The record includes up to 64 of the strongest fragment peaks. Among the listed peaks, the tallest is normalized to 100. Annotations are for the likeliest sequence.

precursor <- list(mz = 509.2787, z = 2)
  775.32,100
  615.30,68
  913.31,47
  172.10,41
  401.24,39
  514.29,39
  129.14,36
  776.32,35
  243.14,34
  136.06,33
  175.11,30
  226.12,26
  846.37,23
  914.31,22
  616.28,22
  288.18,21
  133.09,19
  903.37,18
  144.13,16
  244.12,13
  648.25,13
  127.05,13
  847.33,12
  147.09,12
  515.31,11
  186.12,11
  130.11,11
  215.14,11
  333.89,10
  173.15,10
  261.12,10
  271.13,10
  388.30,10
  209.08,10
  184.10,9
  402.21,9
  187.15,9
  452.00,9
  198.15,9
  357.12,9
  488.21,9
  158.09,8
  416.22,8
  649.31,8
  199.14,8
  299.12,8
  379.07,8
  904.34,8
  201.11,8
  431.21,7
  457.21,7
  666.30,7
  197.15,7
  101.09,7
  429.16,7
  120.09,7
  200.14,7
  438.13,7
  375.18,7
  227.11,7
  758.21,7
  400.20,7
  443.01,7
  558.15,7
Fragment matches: 175.11 [y1 +R] | 288.18 [y2 +L] | 401.24 [y3 +I] | 514.29 [y4 +I] | 615.30 [y5 +T] | 775.32 [y6 +C[+57.0215]] | 388.30 [y6^2] | 846.37 [y7 +A] | 903.37 [y8 +G] | 172.10 [b2 +NG] | 243.14 [b3 +A] | 158.09 [y1-NH3] | 271.13 [y2-NH3] | 226.12 [b3-NH3] | 144.13 [a2] | 215.14 [a3] | 375.18 [a4] | 402.21 [y3 13C] | 515.31 [y4 13C] | 616.28 [y5 13C] | 776.32 [y6 13C] | 847.33 [y7 13C] | 904.34 [y8 13C]
Call: NGAC[+57.0215]TIILR
Estimated probability: 99%
Formula: C42H76N14O13S
Monoisotopic mass: 1016.5437 Da
Matched intensity: 56%
Cleavages seen: 8 of 8
Precursor neutral mass: 1016.543 Da
Stretches of unproven order: none

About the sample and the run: Sample: Plasmodium berghei anka. Sample details: strain: ANKA; extract: anti-HA co-immunoprecipitation. Fragment masses are of low resolution, good to about 0.5 m/z.